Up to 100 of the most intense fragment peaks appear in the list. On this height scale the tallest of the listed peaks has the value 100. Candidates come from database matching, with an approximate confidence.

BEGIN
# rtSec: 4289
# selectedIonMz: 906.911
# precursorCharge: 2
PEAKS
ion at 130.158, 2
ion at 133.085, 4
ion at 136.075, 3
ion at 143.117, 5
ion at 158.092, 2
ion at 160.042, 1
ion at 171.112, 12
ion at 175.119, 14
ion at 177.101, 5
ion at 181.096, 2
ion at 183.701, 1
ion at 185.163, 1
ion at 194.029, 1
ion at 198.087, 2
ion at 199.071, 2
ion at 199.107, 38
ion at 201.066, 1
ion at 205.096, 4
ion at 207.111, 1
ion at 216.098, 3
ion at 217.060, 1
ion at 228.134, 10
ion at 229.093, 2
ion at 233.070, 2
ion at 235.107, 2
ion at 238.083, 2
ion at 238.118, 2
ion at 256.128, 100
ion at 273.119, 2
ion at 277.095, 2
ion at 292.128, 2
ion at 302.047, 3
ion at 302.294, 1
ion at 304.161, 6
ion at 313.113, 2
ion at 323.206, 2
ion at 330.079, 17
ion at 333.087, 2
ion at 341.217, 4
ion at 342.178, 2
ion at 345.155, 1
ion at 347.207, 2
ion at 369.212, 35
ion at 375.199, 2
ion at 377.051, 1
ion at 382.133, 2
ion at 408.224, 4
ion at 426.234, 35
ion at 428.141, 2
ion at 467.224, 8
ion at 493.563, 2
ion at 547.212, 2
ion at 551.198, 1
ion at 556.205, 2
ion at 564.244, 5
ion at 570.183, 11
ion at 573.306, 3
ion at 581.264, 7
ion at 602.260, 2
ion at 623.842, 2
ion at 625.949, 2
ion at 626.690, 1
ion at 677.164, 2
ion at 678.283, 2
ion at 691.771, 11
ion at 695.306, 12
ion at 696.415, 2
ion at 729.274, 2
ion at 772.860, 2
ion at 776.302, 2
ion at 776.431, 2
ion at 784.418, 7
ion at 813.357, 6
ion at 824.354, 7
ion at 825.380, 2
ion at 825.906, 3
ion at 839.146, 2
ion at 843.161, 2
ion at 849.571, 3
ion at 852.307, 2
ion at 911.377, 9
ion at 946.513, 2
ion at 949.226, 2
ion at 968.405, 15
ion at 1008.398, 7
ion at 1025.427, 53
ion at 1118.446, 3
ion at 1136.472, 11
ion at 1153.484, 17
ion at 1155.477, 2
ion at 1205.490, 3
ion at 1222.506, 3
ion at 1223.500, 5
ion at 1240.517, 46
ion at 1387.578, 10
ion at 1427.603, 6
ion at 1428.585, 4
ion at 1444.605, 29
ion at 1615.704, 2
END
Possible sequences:
* [+27.9949]-AVGLGFSQGGSENNYER (0.90)
Mods: formylation on the N-terminus; Elemental formula: C76H113N23O29; Monoisotopic mass: 1811.8075 Da; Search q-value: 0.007; Precursor neutral mass: 1811.807 Da; Residues whose order the peaks leave open: A1-V2
Matched peaks: y_1 = 175.119 | y_2 = 304.161 | y_3 = 467.224 | y_4 = 581.264 | y_5 = 695.306 | y_6 = 824.354 | y_7 = 911.377 | y_8 = 968.405 | y_9 = 1025.427 | y_10 = 1153.484 | y_11 = 1240.517 | y_12 = 1387.578 | y_13 = 1444.605 | b_2 = 199.107 | b_3 = 256.128 | b_4 = 369.212 | b_5 = 426.234 | b_6 = 573.306 | y_1-NH3 = 158.092 | y_4-NH3 = 564.244 | y_5-NH3 = 678.283 | y_9-NH3 = 1008.398 | y_11-H2O = 1222.506 | y_11-NH3 = 1223.500 | b_2-H2O = 181.096 | b_3-H2O = 238.118 | b_5-H2O = 408.224 | a_2 = 171.112 | a_3 = 228.134 | a_4 = 341.217 | int GF-CO = 177.101 | int SQ-H2O = 198.087 | int GF = 205.096 | int FS-CO = 207.111 | int SQ = 216.098 | int NN = 229.093 | int FS = 235.107 | int SQG = 273.119 | int GFS = 292.128 | int GLGF = 375.199 | immonium Y = 136.075

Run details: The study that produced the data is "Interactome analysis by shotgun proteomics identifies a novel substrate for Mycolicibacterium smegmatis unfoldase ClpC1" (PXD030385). The sample was sourced from Mycolicibacterium smegmatis MC2 155. The sample: strain: MC2155; treatment: anti-FLAG co-immunoprecipitation. The sample was digested using trypsin. For these measurements the instrument was Q Exactive.